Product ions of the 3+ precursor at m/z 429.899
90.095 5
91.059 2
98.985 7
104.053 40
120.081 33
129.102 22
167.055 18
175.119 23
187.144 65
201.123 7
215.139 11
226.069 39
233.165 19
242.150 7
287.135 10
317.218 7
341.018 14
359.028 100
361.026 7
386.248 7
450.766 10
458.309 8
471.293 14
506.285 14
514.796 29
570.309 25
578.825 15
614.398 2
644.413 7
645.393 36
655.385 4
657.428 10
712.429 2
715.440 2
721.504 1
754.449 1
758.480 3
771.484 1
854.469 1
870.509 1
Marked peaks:
104.053	immonium M
175.119	y1
386.248	y6^2+
450.766	y7^2+
506.285	y8-17^2+
514.796	y8^2+
570.309	y9-17^2+
578.825	y9^2+
655.385	y5-17
771.484	y6
Hits: {"MQQEVVELRR": "firm"}
Chemical formula: C53H94N18O17S
Calculated mass: 1286.6765 Da
Explained intensity: 27%
Bonds covered: 5 of 9
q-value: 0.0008
Protein's organism: Mus musculus
Residues whose order the peaks leave open: V5-R9

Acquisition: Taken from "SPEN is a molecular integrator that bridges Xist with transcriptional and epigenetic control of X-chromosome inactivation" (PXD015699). The origin of the sample is Mus musculus. Proteolysis: trypsin. Instrument: Q Exactive HF-X (fragmentation by HCD).